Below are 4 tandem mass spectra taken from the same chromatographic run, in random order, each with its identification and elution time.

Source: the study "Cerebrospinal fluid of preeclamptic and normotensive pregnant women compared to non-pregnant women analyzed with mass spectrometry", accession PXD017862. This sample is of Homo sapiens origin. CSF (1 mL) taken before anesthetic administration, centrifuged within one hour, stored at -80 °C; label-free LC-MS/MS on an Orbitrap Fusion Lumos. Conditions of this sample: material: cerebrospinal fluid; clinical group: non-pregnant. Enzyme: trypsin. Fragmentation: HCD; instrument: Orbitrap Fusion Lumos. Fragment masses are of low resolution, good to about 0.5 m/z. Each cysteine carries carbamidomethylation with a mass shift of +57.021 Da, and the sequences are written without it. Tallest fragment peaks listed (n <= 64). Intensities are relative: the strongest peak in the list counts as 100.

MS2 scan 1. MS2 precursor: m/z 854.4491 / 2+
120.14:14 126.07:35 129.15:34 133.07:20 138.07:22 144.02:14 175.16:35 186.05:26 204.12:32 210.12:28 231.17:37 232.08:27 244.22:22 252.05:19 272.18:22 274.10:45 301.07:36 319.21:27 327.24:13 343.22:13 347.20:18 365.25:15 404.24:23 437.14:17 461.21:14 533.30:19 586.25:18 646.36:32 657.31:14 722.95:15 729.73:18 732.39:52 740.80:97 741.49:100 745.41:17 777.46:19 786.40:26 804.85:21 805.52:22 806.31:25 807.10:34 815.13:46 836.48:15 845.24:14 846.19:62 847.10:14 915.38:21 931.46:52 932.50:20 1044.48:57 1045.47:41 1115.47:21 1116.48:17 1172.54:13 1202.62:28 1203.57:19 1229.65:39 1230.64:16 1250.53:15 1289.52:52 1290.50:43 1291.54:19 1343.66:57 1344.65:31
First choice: VKHNGQIWVLENDR (0.99)
Fragment assignments:
- 175.16: y1
- 404.24: y3
- 533.30: y4
- 646.36: y5
- 745.41: y6
- 931.46: y7
- 1044.48: y8
- 1172.54: y9
- 1229.65: y10
- 1343.66: y11
- 740.80: y12^2
- 804.85: y13^2
- 365.25: b3
- 777.46: b7
- 272.18: y2-H2O
- 210.12: b2-H2O
- 347.20: b3-H2O
- 461.21: b4-H2O
- 932.50: y7+i
- 1045.47: y8+i
- 1230.64: y10+i
- 1344.65: y11+i
Retention time: 25.3 min

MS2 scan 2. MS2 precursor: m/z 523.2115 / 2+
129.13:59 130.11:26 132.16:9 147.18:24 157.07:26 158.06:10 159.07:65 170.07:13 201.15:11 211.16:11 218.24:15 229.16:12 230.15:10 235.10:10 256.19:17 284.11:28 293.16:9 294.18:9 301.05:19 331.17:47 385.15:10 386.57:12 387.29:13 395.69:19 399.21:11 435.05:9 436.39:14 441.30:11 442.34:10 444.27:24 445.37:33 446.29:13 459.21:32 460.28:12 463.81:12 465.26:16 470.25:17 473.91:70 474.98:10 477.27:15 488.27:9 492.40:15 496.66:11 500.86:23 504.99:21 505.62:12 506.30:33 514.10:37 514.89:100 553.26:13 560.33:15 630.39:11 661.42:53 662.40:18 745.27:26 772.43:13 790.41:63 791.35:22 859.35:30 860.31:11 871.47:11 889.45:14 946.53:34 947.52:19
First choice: WNDDACHK (0.99)
Fragment assignments:
- 147.18: y1
- 444.27: y3
- 630.39: y5
- 745.27: y6
- 859.35: y7
- 301.05: b2
- 129.13: y1-H2O
- 399.21: b3-NH3
- 284.11: y2 or b2-NH3
- 514.10: prec-H2O^2
- 860.31: y7+i
Retention time: 4.7 min

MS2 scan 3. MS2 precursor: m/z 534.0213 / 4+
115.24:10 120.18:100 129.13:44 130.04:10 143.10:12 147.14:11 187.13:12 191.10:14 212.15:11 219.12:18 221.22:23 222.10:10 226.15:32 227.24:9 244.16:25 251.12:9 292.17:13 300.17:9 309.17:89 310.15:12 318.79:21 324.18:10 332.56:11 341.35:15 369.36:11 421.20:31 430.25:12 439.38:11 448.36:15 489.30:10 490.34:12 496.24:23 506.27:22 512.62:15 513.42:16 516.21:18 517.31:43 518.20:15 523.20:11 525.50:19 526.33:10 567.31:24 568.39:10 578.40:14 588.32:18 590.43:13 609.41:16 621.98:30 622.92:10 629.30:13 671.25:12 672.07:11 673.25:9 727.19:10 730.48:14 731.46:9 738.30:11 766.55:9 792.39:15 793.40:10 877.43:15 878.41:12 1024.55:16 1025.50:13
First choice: FKSGFPQVSMFFTHTFPK (0.99)
Fragment assignments:
- 147.14: y1
- 244.16: y2
- 629.30: y5
- 730.48: y6
- 877.43: y7
- 439.38: y7^2
- 1024.55: y8
- 578.40: y9^2
- 621.98: y10^2
- 671.25: y11^2
- 523.20: y13^3
- 567.31: b5
- 792.39: b7
- 129.13: y1-H2O
- 226.15: y2-H2O
- 120.18: imm(F)
- 568.39: b5+i
- 793.40: b7+i
- 1025.50: y8+i
Retention time: 56.7 min

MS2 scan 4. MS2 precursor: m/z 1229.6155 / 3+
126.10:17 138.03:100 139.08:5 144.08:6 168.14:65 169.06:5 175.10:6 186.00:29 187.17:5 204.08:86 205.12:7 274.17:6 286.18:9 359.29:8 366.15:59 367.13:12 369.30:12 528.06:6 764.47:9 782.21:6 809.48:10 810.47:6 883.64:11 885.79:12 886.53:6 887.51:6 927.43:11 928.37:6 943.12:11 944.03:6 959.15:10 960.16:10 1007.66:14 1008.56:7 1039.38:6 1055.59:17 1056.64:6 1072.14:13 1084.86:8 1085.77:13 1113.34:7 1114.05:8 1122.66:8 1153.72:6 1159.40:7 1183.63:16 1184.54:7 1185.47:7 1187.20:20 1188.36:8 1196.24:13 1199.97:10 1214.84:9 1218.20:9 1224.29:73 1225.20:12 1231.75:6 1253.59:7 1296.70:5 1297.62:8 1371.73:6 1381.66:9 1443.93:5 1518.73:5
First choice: LVRPEVDVMCTAFHDNEETFLKKYLYEIAR (0.99)
Fragment assignments:
- 175.10: y1
- 359.29: y3
- 764.47: y6
- 927.43: y7
- 1055.59: y8
- 1183.63: y9
- 1296.70: y10
- 1443.93: y11
- 959.15: y15^2
- 883.64: y21^3
- 960.16: y23^3
- 369.30: b3
- 809.48: b7
- 1371.73: b12
- 885.79: b15^2
- 943.12: b16^2
- 1072.14: b18^2
- 1122.66: b19^2
- 1196.24: b20^2
- 1187.20: b20-H2O^2
- 1007.66: b17^2 or y16-H2O^2
- 810.47: b7+i
- 928.37: y7+i
- 1056.64: y8+i
- 1184.54: y9+i
Retention time: 66.4 min